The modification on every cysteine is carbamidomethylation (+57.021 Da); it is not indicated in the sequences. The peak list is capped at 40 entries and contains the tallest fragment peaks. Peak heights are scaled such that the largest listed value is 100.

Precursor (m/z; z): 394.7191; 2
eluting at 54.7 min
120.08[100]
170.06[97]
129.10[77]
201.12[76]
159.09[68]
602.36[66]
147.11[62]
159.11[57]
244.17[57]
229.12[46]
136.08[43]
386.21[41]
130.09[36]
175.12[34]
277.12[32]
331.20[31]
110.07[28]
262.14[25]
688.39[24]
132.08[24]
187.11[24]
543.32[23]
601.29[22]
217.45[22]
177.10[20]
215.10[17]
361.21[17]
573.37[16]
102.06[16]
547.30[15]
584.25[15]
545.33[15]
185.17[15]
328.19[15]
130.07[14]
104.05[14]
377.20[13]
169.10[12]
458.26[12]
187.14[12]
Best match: WGTISPK, secure, 99%
Mods: none | Theoretical neutral mass: 787.4228 Da | Precursor error: +1.0 ppm | Cleavages seen: 5 of 6 | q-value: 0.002 | Protein match: Disco-interacting protein 2 homolog C (DIP2C, Q9Y2E4) | Observed mass: 787.424 Da
Marked peaks: 147.11 (y1+), 244.17 (y2+), 331.20 (y3+), 545.33 (y5+), 602.36 (y6+), 129.10 (y1-H2O+), 130.09 (y1-NH3+), 386.21 (prec-NH3++), 159.09 (imm(W))

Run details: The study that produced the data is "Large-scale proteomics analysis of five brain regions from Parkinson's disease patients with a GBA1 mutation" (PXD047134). Species sampled: Homo sapiens. Recorded for this sample: material: brain tissue; clinical group: idiopathic Parkinson's disease. The digesting enzyme was trypsin. Mass spectrometer: Q Exactive HF. Fragmentation method: HCD.